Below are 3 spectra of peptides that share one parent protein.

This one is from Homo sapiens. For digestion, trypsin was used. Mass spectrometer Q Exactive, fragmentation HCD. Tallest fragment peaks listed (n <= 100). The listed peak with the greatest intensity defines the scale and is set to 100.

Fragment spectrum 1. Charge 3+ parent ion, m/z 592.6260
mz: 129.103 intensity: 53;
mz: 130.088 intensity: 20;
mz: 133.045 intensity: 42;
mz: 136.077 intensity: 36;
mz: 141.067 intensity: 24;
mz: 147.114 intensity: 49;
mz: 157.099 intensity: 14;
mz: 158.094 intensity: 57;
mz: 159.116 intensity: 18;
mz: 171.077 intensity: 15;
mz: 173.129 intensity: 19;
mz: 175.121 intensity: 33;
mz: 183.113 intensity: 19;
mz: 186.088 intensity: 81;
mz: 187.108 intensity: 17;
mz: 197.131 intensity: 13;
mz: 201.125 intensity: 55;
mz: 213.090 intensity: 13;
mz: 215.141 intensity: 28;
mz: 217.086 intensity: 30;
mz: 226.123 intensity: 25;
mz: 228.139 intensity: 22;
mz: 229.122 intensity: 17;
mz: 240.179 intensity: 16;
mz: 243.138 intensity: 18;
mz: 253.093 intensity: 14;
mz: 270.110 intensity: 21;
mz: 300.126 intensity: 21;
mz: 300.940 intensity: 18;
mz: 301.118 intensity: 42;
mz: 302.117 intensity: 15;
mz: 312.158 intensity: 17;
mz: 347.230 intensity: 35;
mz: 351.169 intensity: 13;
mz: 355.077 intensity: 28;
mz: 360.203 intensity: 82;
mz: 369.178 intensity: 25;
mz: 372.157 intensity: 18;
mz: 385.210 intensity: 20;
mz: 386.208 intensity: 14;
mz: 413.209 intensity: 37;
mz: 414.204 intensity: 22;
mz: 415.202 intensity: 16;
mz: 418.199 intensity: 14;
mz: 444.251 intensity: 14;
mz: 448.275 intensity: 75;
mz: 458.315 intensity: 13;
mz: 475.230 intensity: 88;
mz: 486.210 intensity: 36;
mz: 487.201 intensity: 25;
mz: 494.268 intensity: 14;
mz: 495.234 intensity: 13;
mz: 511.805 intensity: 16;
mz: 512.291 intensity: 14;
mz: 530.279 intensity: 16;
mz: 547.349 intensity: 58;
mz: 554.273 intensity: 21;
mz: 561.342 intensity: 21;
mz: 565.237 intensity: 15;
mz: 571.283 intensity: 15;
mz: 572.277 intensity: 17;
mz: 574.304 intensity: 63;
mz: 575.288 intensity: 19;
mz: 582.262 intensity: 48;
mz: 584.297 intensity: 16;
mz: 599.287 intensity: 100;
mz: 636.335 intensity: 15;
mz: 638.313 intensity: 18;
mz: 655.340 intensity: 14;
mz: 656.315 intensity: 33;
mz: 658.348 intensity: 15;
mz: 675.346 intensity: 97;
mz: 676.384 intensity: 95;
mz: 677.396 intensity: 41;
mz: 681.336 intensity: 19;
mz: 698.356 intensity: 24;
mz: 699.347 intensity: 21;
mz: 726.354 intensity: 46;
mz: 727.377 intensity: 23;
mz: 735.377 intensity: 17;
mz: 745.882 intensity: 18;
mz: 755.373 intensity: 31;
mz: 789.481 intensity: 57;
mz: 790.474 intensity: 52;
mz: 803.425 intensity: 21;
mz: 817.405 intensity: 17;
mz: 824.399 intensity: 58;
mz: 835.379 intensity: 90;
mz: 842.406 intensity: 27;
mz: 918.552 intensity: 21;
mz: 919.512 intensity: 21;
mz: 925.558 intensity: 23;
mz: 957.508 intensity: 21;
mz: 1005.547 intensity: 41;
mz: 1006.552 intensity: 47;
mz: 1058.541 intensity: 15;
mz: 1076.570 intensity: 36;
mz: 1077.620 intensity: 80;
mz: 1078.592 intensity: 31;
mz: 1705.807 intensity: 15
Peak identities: 175.121 [y1+] | 360.203 [y3+] | 475.230 [y4+] | 574.304 [y5+] | 675.346 [y6+] | 835.379 [y7+] | 418.199 [y7++] | 300.126 [b3+] | 413.209 [b4+] | 599.287 [b5+] | 656.315 [b6+] | 755.373 [b7+] | 842.406 [b8+] | 158.094 [y1-NH3+] | 824.399 [b8-H2O+] | 157.099 [a2+] | 385.210 [a4+] | 301.118 [int(DGQ)] | 415.202 [int(DLW)] | 133.045 [imm C(cam)]
Possible identities:
1) SPDLWGVSVC[Carbamidomethyl]TVDGQR (confident, 99%)

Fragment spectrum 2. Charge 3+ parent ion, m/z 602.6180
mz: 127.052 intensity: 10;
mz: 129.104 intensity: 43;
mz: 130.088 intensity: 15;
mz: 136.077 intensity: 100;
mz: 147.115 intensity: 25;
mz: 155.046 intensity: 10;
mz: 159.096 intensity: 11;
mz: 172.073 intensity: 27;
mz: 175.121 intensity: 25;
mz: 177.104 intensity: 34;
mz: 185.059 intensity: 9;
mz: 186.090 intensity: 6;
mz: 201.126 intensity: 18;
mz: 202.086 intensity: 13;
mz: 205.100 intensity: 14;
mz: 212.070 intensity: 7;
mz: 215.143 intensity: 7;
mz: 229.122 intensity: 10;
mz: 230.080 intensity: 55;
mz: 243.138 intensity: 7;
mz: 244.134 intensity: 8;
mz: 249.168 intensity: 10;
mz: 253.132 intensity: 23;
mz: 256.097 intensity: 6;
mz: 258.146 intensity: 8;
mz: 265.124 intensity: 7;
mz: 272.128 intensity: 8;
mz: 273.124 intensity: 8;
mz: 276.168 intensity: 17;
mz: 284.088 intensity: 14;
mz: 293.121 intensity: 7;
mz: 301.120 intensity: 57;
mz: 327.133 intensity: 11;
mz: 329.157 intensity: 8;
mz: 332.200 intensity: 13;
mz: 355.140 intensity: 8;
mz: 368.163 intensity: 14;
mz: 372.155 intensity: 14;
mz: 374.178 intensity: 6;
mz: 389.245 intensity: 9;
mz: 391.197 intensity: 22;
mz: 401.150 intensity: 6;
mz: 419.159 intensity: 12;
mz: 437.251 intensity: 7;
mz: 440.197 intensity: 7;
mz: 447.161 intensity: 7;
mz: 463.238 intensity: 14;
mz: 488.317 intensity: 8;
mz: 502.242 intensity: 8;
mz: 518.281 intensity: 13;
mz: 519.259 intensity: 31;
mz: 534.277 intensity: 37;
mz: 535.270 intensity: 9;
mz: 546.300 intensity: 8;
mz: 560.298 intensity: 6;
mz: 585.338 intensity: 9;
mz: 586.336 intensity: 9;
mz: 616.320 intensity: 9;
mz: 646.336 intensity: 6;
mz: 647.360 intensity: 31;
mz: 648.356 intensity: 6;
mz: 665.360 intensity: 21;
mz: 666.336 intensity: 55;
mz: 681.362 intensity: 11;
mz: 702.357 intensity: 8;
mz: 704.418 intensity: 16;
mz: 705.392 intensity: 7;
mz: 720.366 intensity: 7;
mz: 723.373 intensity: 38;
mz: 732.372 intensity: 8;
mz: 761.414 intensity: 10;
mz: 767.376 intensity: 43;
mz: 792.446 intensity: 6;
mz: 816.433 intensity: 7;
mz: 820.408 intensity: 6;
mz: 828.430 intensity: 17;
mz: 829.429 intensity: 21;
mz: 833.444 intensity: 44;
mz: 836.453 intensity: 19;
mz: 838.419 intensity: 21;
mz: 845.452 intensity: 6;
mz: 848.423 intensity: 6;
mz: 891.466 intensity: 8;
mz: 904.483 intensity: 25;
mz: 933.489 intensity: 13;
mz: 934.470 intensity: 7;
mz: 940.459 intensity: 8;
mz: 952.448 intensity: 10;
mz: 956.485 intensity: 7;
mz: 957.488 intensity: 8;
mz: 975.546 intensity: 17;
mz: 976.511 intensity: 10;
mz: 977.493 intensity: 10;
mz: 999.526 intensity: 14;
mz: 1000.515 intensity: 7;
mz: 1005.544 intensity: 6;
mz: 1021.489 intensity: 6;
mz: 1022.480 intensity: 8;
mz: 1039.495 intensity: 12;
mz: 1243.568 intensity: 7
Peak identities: 175.121 [y1+] | 391.197 [y3+] | 519.259 [y4+] | 666.336 [y5+] | 767.376 [y6+] | 838.419 [y7+] | 952.448 [y8+] | 1039.495 [y9+] | 1243.568 [y11+] | 172.073 [b2+] | 301.120 [b3+] | 374.178 [y3-NH3+] | 820.408 [y7-H2O+] | 1021.489 [y9-H2O+] | 1022.480 [y9-NH3+] | 155.046 [b2-NH3+] | 284.088 [b3-NH3+] | 447.161 [b4-NH3+] | 273.124 [a3+] | 136.077 [imm Y]
Possible identities:
1) GNEYVGFSNATFQSER (confident, 99%)

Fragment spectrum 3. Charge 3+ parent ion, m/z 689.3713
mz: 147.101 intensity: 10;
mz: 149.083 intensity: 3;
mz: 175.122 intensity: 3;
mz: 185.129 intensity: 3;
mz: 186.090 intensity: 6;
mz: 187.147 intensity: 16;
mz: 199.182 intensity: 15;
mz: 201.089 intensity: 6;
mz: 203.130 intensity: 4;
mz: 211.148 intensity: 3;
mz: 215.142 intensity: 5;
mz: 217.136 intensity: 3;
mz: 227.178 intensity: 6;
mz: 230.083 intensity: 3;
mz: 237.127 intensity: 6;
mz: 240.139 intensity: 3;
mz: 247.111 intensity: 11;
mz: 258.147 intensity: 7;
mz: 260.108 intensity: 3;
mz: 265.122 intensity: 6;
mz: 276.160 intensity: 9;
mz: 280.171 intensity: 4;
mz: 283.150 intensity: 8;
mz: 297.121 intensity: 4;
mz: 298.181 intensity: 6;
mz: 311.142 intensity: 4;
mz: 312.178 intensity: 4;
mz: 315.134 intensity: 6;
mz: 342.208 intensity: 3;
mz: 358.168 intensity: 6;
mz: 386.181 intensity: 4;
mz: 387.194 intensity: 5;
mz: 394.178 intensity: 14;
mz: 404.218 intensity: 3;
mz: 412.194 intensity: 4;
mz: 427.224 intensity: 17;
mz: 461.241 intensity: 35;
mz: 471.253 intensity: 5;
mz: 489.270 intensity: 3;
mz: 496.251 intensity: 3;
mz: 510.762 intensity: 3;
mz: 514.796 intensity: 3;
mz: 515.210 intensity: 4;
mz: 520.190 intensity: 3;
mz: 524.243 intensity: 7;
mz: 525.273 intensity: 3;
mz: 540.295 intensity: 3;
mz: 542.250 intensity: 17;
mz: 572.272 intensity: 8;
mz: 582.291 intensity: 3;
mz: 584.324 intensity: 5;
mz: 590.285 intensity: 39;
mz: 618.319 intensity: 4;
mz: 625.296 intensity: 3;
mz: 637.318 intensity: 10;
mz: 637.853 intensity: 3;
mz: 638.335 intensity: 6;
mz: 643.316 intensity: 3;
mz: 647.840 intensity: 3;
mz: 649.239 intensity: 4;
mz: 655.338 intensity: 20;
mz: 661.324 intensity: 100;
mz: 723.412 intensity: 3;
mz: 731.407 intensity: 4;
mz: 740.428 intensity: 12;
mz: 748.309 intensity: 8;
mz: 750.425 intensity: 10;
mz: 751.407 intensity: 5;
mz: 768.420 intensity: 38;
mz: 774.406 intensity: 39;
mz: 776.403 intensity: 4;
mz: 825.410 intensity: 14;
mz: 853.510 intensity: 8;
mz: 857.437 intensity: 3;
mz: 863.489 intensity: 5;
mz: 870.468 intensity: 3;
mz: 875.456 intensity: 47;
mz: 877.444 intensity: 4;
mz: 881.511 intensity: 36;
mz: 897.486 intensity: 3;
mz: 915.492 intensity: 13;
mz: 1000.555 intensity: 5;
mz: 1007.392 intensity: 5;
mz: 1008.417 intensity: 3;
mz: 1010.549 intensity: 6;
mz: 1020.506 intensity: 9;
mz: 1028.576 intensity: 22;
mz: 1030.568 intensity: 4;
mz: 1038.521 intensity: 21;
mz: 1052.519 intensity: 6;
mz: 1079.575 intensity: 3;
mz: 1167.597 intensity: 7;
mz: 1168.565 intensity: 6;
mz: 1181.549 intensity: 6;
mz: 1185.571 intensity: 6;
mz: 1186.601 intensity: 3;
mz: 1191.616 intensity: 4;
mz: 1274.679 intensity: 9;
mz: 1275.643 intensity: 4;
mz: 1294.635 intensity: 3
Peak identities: 276.160 [y2+] | 404.218 [y3+] | 461.241 [y4+] | 590.285 [y5+] | 661.324 [y6+] | 774.406 [y7+] | 875.456 [y8+] | 1038.521 [y9+] | 211.148 [b2+] | 298.181 [b3+] | 655.338 [b6+] | 768.420 [b7+] | 881.511 [b8+] | 1028.576 [b9+] | 258.147 [y2-H2O+] | 387.194 [y3-NH3+] | 572.272 [y5-H2O+] | 643.316 [y6-H2O+] | 857.437 [y8-H2O+] | 1020.506 [y9-H2O+] | 510.762 [y9-H2O++] | 1167.597 [y10-H2O+] | 1168.565 [y10-NH3+] | 280.171 [b3-H2O+] | 637.318 [b6-H2O+] | 863.489 [b8-H2O+] | 1274.679 [b11-H2O+] | 740.428 [a7+] | 853.510 [a8+] | 185.129 [int(IA)] | 186.090 [int(GQ)] | 187.147 [int(TI-CO)] | 199.182 [int(LL-CO)] | 201.089 [int(AE)] | 215.142 [int(TI)] | 227.178 [int(LL)] | 237.127 [int(YT-CO)] | 247.111 [int(YT-H2O)] | 265.122 [int(YT)] | 297.121 [int(EGQ-H2O)] | 311.142 [int(FY)] | 315.134 [int(EGQ)] | 342.208 [int(DLL)] | 394.178 [int(FYT-H2O)] | 412.194 [int(FYT)] | 427.224 [int(PSLE)] | 471.253 [int(LEDL)] | 525.273 [int(LFYT)] | 542.250 [int(PSLED)]
Possible identities:
1) LPSLEDLLFYTIAEGQEK (confident, 99%)

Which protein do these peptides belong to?
Glutaminase kidney isoform, mitochondrial (GLS, O94925).

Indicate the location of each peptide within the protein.
LPSLEDLLFYTIAEGQEK (136-153), SPDLWGVSVCTVDGQR (257-272), GNEYVGFSNATFQSER (367-382).

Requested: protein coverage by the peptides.
Out of 669 residues, 50; that is 7%.